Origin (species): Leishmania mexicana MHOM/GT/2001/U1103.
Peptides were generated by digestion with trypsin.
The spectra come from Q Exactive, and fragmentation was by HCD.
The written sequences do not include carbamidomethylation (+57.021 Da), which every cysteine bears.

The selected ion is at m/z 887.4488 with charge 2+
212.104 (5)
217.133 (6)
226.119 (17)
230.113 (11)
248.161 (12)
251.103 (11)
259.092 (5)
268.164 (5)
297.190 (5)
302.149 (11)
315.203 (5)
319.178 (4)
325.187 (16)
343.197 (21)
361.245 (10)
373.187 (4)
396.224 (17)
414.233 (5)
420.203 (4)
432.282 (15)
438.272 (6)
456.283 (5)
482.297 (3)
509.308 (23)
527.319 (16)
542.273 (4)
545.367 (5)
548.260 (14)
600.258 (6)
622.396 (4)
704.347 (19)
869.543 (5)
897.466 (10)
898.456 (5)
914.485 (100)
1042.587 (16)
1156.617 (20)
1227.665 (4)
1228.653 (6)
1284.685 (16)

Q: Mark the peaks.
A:
y8: 914.49
y10: 1156.62
y6: 704.35
y12: 1284.69
y9: 1042.59
y4: 548.26
internal GPF: 302.15
y8-NH3: 897.47
b7-H2O: 600.26
internal PIG: 268.16
y11: 1227.67
y3: 420.20
internal PFGA: 373.19

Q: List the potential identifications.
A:
1. GMGPFGANKPIGVQMNR, firm

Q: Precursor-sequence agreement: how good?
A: A theoretical m/z of 887.4480 puts the error at +0.9 ppm.